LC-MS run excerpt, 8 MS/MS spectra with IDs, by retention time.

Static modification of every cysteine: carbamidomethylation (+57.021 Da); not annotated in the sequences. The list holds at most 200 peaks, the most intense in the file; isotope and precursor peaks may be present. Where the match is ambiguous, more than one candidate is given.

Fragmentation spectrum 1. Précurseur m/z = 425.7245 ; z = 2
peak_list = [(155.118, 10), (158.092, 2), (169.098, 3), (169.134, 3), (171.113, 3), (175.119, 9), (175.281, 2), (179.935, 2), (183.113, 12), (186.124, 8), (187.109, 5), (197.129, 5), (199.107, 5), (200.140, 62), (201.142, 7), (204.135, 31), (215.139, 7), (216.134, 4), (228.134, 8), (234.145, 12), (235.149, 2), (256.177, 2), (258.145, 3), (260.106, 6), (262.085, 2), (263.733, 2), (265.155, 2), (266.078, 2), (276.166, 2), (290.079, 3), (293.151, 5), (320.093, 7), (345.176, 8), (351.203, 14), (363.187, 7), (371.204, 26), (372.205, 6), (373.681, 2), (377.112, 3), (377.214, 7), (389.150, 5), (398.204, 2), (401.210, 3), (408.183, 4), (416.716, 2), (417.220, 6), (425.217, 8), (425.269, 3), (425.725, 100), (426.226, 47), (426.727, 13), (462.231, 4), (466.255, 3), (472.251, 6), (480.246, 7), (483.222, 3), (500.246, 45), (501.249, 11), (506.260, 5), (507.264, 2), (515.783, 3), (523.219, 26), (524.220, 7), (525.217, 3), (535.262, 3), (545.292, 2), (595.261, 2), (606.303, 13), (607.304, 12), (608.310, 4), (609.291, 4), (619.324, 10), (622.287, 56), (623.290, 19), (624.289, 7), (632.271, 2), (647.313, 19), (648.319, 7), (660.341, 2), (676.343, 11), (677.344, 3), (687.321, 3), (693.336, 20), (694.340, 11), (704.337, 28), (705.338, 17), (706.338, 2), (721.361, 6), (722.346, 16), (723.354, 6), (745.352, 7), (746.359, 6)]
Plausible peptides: {"RVDEFGK": 0.99}
Mods: none | Precursor error: -0.0 ppm | Matched intensity: 46% | Taxon: Aquifex aeolicus | Observed mass: 849.434 Da
Peaks accounted for:
ion	m/z
y2-H2O	186.124
y2-NH3	187.109
y2	204.135
b2	256.177
y3	351.203
b3	371.204
b3 isotope	372.205
prec-H2O++	416.716
prec++	425.725
prec++ isotope	426.226
prec++ 2nd isotope	426.727
y4-H2O	462.231
a4	472.251
y4	480.246
b4-NH3	483.222
b4	500.246
b4 isotope	501.249
a5	619.324
b5	647.313
b5 isotope	648.319
a6	676.343
a6 isotope	677.344
b6	704.337
b6 isotope	705.338
b6 2nd isotope	706.338

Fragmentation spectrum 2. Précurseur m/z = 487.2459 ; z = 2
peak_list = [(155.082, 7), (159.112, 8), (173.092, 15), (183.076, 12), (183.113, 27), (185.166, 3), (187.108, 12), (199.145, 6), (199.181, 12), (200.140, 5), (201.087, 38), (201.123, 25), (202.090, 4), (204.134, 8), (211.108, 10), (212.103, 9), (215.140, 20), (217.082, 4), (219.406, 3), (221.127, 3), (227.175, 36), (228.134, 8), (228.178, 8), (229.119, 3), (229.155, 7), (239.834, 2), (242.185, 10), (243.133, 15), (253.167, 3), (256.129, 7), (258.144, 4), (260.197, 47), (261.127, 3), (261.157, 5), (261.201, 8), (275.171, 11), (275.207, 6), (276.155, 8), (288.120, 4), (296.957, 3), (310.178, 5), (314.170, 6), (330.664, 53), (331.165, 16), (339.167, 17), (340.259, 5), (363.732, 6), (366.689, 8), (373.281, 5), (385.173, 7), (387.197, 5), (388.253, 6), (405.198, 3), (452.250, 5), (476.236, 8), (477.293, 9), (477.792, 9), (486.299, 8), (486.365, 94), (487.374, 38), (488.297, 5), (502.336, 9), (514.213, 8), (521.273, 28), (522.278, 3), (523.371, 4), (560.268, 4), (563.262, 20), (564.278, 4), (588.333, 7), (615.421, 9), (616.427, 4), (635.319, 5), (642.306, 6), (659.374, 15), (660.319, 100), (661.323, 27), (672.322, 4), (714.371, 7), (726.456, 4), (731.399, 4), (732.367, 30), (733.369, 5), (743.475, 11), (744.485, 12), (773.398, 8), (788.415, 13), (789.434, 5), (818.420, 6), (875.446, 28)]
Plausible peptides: {"EALPSAEEK": 0.99}
Mods: none | Precursor error: +0.9 ppm | Matched intensity: 31% | Taxon: Aquifex aeolicus | Observed mass: 972.477 Da
Peaks accounted for:
ion	m/z
a2	173.092
b2-H2O	183.076
b2	201.087
b2 isotope	202.090
internal PSA	256.129
y2-H2O	258.144
y2	276.155
internal SAE	288.120
b3	314.170
y6++	330.664
y6++ isotope	331.165
internal PSAE	385.173
y3	405.198
y4	476.236
internal PSAEE	514.213
y5	563.262
y6-H2O	642.306
y6	660.319
y6 isotope	661.323
y7	773.398

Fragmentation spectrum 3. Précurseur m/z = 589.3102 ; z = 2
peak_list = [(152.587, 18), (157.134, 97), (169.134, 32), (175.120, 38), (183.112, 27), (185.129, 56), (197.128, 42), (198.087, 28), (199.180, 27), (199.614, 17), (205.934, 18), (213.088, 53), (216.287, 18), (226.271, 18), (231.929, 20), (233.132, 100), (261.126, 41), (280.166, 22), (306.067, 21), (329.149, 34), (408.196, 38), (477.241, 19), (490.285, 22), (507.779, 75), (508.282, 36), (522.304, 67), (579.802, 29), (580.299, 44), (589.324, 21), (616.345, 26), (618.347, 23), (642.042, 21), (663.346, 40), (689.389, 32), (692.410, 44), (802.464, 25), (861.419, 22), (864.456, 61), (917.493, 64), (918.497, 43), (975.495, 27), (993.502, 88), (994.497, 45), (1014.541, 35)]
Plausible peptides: {"YPDLAQTLEK": 0.99}
Mods: none | Precursor error: +2.7 ppm | Matched intensity: 32% | Taxon: Aquifex aeolicus | Observed mass: 1176.606 Da
Peaks accounted for:
ion	m/z
a2	233.132
b2	261.126
y4	490.285
y9++	507.779
y9++ isotope	508.282
prec-H2O++	580.299
y5	618.347
y6	689.389
y7	802.464
y8	917.493
y8 isotope	918.497
y9	1014.541

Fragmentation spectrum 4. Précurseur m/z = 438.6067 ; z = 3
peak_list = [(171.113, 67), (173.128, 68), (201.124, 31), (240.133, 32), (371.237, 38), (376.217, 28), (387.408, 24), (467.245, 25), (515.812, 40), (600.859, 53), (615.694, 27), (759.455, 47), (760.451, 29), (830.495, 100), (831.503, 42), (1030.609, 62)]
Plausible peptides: {"LGLSLAEELLKK": 0.90}
Mods: none | Precursor error: +1.3 ppm | Matched intensity: 76% | Taxon: Aquifex aeolicus | Observed mass: 1312.798 Da
Peaks accounted for:
ion	m/z
b2	171.113
internal LS-CO	173.128
internal LS	201.124
y9++	515.812
y11++	600.859
y6	759.455
y6 isotope	760.451
y7	830.495
y7 isotope	831.503
y9	1030.609

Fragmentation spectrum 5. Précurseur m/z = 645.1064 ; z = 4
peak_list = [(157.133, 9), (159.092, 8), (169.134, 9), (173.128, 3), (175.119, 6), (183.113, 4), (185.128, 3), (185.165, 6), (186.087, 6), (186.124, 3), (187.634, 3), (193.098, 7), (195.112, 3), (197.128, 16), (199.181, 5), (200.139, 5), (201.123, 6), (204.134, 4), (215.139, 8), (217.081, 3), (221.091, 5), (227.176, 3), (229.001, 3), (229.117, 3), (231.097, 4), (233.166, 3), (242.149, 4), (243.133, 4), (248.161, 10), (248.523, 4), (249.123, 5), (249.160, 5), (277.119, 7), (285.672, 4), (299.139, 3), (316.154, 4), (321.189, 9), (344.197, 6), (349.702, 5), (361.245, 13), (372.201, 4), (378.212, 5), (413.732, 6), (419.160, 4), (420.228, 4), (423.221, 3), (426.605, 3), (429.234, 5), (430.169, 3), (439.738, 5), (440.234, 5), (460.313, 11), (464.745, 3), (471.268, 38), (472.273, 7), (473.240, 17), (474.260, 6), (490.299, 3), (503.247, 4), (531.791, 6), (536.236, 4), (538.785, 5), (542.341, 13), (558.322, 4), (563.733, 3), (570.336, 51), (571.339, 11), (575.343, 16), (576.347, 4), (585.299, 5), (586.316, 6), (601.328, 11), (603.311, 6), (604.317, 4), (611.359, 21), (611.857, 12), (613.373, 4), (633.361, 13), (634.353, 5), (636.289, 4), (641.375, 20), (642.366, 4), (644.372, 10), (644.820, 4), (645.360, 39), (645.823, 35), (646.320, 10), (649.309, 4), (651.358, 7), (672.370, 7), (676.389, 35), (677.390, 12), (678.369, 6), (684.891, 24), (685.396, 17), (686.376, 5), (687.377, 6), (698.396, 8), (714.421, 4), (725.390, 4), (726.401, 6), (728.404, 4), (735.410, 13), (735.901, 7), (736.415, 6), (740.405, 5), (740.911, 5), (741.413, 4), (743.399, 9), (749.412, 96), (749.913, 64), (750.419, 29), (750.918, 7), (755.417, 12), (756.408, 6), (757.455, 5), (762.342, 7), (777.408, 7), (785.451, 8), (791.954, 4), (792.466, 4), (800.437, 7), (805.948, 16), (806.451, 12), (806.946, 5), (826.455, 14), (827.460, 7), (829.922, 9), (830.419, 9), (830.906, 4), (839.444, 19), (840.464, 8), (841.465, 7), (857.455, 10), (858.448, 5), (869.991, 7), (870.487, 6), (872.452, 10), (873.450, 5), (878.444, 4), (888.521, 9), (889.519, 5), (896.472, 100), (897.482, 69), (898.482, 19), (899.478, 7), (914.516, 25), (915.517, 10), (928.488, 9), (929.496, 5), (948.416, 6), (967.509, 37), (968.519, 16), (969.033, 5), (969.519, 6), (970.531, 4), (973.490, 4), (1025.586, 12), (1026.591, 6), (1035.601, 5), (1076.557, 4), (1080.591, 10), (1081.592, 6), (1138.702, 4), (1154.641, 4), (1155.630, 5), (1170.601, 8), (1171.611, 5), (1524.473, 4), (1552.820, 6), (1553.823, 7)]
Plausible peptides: {"RGTGVVAGGAAKPVFELAGYTDVLTK": 0.99}
Mods: none | Precursor error: +0.1 ppm | Matched intensity: 64% | Taxon: Aquifex aeolicus | Observed mass: 2576.396 Da
Peaks accounted for:
ion	m/z
internal LA-CO	157.133
internal PV-CO	169.134
internal LA	185.128
internal AGG	186.087
internal GY-CO	193.098
internal PV	197.128
internal AK	200.139
internal LT	215.139
internal TD	217.081
internal GY	221.091
internal LAG	242.149
internal EL	243.133
y2	248.161
internal FE-CO	249.123
internal FE	277.119
b6++	285.672
b7++	321.189
internal PVF	344.197
b8++	349.702
y3	361.245
b4	372.201
b9++	378.212
b10++	413.732
y7++	420.228
internal TDVL	429.234
y8-H2O++	439.738
y4	460.313
b5	471.268
b5 isotope	472.273
internal PVFE	473.240
y10-H2O++	531.791
a6	542.341
b6	570.336
b6 isotope	571.339
y5	575.343
y5 isotope	576.347
b14++	611.359
b14++ isotope	611.857
b7	641.375
y6	676.389
y6 isotope	677.390
b15++	684.891
b15++ isotope	685.396
b8	698.396
b16-H2O++	740.405
b16-H2O++ isotope	740.911
b16-H2O++ 2nd isotope	741.413
b16++	749.412
b16++ isotope	749.913
b16++ 2nd isotope	750.419
b16++ 3rd isotope	750.918
b9	755.417
b17++	805.948
b17++ isotope	806.451
b17++ 2nd isotope	806.946
b10	826.455
b10 isotope	827.460
y7	839.444
b19++	869.991
b19++ isotope	870.487
y8	896.472
y8 isotope	897.482
y8 2nd isotope	898.482
y8 3rd isotope	899.478
y9	967.509
y9 isotope	968.519
y19++	969.033
y9 2nd isotope	969.519
b12	1025.586
b12 isotope	1026.591
y10	1080.591
y10 isotope	1081.592
y14	1552.820
y14 isotope	1553.823
Probably co-isolated: RSDGSGTTWIFTNYLSK (3+, m/z 644.99): b8 762.342, y7 872.452, b9 948.416, y9 1171.611

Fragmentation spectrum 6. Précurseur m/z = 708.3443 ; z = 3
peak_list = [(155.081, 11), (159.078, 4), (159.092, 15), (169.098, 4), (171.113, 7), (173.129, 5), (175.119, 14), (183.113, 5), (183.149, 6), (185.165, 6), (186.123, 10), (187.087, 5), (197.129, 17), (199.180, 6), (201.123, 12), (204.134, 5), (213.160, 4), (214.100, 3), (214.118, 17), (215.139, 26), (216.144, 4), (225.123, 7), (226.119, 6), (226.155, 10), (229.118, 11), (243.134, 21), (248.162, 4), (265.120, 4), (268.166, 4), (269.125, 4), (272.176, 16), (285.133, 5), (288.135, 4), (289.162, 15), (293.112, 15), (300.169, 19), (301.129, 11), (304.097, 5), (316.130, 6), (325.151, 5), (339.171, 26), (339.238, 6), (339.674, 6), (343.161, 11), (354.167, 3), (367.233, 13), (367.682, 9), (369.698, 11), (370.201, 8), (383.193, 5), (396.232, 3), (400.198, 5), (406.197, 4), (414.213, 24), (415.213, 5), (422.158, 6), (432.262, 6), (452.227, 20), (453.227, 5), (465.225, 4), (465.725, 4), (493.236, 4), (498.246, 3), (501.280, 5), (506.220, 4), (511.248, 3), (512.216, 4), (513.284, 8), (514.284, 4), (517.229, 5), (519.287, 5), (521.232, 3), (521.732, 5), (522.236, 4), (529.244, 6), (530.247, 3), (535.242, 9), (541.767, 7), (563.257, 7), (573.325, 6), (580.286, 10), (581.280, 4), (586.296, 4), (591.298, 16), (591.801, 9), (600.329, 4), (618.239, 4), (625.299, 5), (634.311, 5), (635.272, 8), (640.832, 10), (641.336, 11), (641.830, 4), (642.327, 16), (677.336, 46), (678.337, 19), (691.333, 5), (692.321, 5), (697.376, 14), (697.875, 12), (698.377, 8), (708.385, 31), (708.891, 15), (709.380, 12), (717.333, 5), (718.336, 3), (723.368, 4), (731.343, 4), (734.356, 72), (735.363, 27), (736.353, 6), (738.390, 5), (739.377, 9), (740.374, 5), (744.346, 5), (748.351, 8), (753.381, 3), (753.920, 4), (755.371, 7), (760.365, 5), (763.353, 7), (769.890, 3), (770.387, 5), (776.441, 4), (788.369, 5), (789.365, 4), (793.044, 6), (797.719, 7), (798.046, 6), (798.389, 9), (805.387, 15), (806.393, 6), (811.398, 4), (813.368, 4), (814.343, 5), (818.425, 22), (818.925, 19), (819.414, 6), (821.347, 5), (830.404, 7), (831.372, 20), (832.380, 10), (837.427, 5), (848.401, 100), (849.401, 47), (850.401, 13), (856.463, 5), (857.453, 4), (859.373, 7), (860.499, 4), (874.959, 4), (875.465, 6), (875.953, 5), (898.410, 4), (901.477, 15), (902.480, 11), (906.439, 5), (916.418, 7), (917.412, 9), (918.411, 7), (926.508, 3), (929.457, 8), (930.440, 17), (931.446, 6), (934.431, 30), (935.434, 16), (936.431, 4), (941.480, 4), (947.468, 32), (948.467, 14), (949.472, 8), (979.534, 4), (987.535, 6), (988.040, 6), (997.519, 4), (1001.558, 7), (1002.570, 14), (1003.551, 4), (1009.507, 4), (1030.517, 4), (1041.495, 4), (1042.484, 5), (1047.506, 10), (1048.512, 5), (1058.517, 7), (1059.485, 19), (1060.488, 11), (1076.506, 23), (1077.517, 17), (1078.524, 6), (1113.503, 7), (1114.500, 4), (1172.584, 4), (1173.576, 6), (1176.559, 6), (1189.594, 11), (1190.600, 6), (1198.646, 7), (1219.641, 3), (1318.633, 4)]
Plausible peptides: {"IWNVEYEIEVNGPQYNR": 0.98}
Mods: none | Precursor error: -0.4 ppm | Matched intensity: 58% | Observed mass: 2122.011 Da
Peaks accounted for:
ion	m/z
internal GP	155.081
imm(W)	159.092
y1	175.119
internal NV-CO	186.123
internal VE-CO	201.123
internal NV	214.118
internal EI-CO	215.139
internal EI-CO isotope	216.144
internal EI-H2O	225.123
internal PQ	226.119
internal VE	229.118
internal EI	243.134
internal EY-CO	265.120
internal NGP	269.125
a2	272.176
y2	289.162
internal EY	293.112
b2	300.169
internal WN	301.129
internal NVE-H2O	325.151
y5++	339.171
y5++ isotope	339.674
internal NVE	343.161
y6++	367.682
internal WNV	400.198
internal YEI	406.197
b3	414.213
b3 isotope	415.213
internal EYE	422.158
y3	452.227
y3 isotope	453.227
y8-NH3++	465.725
b4	513.284
b4 isotope	514.284
internal WNVE	529.244
internal WNVE isotope	530.247
internal EYEI	535.242
y4-NH3	563.257
y4	580.286
y10-H2O++	586.296
b5-NH3	625.299
b5	642.327
y5	677.336
y5 isotope	678.337
y6-NH3	717.333
y6-NH3 isotope	718.336
y6	734.356
y6 isotope	735.363
b6-NH3	788.369
b6	805.387
b6 isotope	806.393
y7-NH3	831.372
y7-NH3 isotope	832.380
y7	848.401
y7 isotope	849.401
y7 2nd isotope	850.401
a7	906.439
b7-H2O	916.418
b7-NH3	917.412
b7-NH3 isotope	918.411
y8-NH3	930.440
y8-NH3 isotope	931.446
b7	934.431
b7 isotope	935.434
b7 2nd isotope	936.431
y8	947.468
y8 isotope	948.467
y8 2nd isotope	949.472
b8	1047.506
b8 isotope	1048.512
y9-NH3	1059.485
y9-NH3 isotope	1060.488
y9	1076.506
y9 isotope	1077.517
y9 2nd isotope	1078.524
b9	1176.559
y10	1189.594
y10 isotope	1190.600
y11	1318.633

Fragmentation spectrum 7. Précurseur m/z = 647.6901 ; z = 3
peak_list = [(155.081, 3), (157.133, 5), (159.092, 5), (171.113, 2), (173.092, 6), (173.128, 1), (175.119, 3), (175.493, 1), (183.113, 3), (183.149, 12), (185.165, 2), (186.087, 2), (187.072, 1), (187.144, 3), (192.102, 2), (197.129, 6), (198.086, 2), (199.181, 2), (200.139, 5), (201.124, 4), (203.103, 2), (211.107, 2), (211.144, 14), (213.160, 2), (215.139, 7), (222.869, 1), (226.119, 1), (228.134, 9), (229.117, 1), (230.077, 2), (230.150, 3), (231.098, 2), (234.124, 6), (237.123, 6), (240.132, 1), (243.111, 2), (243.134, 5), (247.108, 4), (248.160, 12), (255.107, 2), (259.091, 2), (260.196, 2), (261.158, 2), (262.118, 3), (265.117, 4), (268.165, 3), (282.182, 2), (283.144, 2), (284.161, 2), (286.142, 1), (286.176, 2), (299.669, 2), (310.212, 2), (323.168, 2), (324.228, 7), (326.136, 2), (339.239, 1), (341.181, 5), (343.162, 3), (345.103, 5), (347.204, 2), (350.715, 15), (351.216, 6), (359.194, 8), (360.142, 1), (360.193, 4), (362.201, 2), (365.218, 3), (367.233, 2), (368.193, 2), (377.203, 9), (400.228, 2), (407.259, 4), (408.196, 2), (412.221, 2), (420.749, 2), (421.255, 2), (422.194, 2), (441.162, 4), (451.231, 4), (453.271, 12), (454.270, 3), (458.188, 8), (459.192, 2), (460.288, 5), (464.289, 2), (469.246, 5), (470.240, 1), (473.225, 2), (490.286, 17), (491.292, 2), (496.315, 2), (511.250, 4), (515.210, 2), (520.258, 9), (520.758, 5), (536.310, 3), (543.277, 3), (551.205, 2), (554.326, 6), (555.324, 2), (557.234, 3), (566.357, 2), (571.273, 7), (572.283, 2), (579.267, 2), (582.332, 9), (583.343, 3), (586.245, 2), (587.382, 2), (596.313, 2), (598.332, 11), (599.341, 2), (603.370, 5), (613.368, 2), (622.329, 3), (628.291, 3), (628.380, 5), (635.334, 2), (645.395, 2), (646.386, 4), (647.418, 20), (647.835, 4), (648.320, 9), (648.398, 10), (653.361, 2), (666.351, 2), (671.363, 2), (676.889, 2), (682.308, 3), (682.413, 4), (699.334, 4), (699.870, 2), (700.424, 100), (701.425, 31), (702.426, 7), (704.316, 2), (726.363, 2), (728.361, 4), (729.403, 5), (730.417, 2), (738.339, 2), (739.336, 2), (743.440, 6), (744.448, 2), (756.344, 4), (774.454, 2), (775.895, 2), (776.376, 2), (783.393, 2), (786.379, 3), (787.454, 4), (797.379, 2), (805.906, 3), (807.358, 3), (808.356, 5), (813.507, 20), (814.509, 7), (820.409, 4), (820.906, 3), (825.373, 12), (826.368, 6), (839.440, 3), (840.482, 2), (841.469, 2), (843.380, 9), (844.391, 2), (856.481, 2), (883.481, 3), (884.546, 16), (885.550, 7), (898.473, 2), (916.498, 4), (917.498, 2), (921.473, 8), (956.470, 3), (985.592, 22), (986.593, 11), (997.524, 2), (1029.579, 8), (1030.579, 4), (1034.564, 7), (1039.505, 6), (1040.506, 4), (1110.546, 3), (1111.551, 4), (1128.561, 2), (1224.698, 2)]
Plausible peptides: {"LNDDLGAGSLTALPIIETK": 0.99}
Mods: none | Precursor error: +1.0 ppm | Matched intensity: 58% | Taxon: Aquifex aeolicus | Observed mass: 1940.048 Da
Peaks accounted for:
ion	m/z
internal TA-H2O	155.081
internal LG	171.113
internal TA	173.092
internal SL-CO	173.128
internal SL-H2O	183.113
internal LP-CO	183.149
internal GAG	186.087
internal LT-CO	187.144
internal LT-H2O	197.129
a2	200.139
internal SL	201.124
internal ET-CO	203.103
b2-NH3	211.107
internal LP	211.144
internal LT	215.139
b2	228.134
internal DL	229.117
internal ND	230.077
y2-H2O	230.150
internal ET	231.098
internal IE	243.134
y2	248.160
internal LTA-H2O	268.165
internal ALP	282.182
internal DLG	286.142
internal LTA	286.176
internal LPI	324.228
b3-NH3	326.136
b3	343.162
internal NDD	345.103
y6++	350.715
y6++ isotope	351.216
y3-H2O	359.194
y3-H2O isotope	360.193
y3	377.203
y7++	407.259
b4-NH3	441.162
internal PIIE	453.271
b4	458.188
b4 isotope	459.192
y4	490.286
y4 isotope	491.292
a5	543.277
b5	571.273
y5	603.370
b6	628.291
y14-H2O++	676.889
b7-NH3	682.308
y6-H2O	682.413
b7	699.334
y6	700.424
y6 isotope	701.425
y6 2nd isotope	702.426
a8	728.361
b8-H2O	738.339
b8	756.344
y7	813.507
y7 isotope	814.509
b9-H2O	825.373
b9	843.380
b9 isotope	844.391
y8	884.546
y8 isotope	885.550
b10	956.470
y9	985.592
y9 isotope	986.593
b11-H2O	1039.505
b11-H2O isotope	1040.506
b12-H2O	1110.546
b12-H2O isotope	1111.551
b12	1128.561

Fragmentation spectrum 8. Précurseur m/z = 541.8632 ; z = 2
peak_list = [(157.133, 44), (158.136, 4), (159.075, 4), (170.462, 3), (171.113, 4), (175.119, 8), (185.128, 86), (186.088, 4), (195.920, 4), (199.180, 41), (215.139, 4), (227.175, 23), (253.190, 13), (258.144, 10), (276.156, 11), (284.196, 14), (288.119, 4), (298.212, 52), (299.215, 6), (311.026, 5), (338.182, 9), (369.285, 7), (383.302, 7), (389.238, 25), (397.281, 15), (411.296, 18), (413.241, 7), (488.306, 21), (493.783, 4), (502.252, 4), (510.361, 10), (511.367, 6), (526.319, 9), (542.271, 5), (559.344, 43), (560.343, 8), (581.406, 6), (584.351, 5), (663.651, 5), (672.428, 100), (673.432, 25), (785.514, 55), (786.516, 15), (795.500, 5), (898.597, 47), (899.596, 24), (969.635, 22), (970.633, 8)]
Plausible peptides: {"LALILAVLEK": 0.99}
Mods: none | Precursor error: +0.7 ppm | Matched intensity: 85% | Taxon: Aquifex aeolicus | Observed mass: 1081.712 Da
Peaks accounted for:
ion	m/z
a2	157.133
a2 isotope	158.136
internal AV	171.113
b2	185.128
internal LI-CO	199.180
internal LI	227.175
y2-H2O	258.144
y2	276.156
internal LAV	284.196
b3	298.212
b3 isotope	299.215
a4	383.302
y3	389.238
internal ILAV	397.281
b4	411.296
internal AVLE	413.241
y4	488.306
y5	559.344
y5 isotope	560.343
y6	672.428
y6 isotope	673.432
y7	785.514
y7 isotope	786.516
y8	898.597
y8 isotope	899.596
y9	969.635
y9 isotope	970.633

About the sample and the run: organism=Aquifex aeolicus. For digestion, trypsin was used. Spectra were recorded on Q Exactive using HCD fragmentation.